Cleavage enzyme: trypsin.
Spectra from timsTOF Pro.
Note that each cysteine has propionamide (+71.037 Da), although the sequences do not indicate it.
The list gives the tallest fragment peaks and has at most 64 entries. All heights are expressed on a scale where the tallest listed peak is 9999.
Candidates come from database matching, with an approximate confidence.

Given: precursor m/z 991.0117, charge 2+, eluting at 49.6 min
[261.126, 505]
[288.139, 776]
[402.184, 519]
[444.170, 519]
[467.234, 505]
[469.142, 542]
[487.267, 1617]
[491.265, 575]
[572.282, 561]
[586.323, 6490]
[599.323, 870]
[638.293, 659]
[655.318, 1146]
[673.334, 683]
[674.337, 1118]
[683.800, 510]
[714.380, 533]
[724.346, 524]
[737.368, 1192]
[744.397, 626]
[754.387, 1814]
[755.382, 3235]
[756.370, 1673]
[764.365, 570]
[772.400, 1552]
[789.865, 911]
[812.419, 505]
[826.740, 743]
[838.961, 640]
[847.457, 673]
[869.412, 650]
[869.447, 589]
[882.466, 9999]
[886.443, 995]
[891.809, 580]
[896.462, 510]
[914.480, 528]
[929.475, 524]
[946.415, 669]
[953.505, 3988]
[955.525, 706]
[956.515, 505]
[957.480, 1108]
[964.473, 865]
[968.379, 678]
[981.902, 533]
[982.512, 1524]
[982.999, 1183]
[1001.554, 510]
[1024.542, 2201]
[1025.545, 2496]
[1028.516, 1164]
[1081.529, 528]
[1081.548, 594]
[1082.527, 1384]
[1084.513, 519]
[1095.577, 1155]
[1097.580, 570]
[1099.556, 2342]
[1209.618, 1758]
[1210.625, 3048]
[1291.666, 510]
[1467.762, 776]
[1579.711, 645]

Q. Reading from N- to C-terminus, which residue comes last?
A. Lysine, i.e. K.

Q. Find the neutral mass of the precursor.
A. 1980.009 Da [(m/z − 1.00728) × 2].

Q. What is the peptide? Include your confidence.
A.
- WTNLGTVNAAAPAQPSTGPK (98%)

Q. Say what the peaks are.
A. b2 (288.139), b5 (572.282), y6 (586.323), b6-H2O (655.318), b6 (673.334), y7 (714.380), b7-H2O (754.387), b7-NH3 (755.382), b7 (772.400), y18^2 (847.457), b8-NH3 (869.412), y9 (882.466), b8 (886.443), y10 (953.505), b9 (957.480), y11 (1024.542), y11 13C (1025.545), b10 (1028.516), b11-H2O (1081.548), b11-NH3 (1082.527), y12 (1095.577), b11 (1099.556), y13 (1209.618), y14-NH3 (1291.666)

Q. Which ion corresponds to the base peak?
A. m/z 882.466 = y9; the last 9 residues (PAQPSTGPK), charge 1+.

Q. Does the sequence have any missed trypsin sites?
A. None.